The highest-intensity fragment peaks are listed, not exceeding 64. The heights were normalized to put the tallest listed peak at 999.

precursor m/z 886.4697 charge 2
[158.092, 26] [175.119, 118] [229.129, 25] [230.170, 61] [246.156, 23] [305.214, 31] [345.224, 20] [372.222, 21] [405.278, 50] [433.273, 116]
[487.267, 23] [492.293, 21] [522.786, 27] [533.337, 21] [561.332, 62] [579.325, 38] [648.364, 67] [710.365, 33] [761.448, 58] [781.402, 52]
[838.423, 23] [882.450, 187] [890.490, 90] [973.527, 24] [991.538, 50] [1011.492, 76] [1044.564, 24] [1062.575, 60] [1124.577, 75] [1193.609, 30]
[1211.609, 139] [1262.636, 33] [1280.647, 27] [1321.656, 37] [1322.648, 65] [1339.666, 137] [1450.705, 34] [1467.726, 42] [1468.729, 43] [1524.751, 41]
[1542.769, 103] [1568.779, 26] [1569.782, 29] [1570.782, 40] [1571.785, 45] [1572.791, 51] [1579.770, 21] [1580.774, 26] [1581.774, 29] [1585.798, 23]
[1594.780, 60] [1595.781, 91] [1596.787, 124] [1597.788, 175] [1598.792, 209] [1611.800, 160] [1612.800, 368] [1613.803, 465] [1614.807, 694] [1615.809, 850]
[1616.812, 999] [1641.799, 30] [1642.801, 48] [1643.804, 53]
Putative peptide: [TMTpro]-QQSLETAMSFVAR, 99%
PTMs: a TMTpro tag on the N-terminus
Calculated monoisotopic mass: 1770.9259 Da
Matched intensity: 27%
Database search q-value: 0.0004
Residues the ladder does not order: none
Ion assignments:
y1: 175.119
y2: 246.156
y3: 345.224
y4: 492.293
y5: 579.325
y6: 710.365
y7: 781.402
y8: 882.450
y9: 1011.492
y10: 1124.577
y11: 1211.609
y12: 1339.666
b1: 433.273
b2: 561.332
b3: 648.364
b4: 761.448
b5: 890.490
b6: 991.538
b7: 1062.575
b8: 1193.609
b9: 1280.647
y1-NH3: 158.092
y2-NH3: 229.129
y12-H2O: 1321.656
y12-NH3: 1322.648
b6-H2O: 973.527
b7-H2O: 1044.564
b9-H2O: 1262.636
a1: 405.278
a2: 533.337
intact tag: 305.214

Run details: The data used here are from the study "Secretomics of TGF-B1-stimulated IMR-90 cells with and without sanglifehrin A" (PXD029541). The origin of the sample is Homo sapiens. The sample: strain: IMR-90; material: lung fibroblast culture supernatant (secretome); method: TMT multiplexed, Orbitrap Fusion Lumos; extract: tryptic peptides. Proteolysis was carried out with trypsin.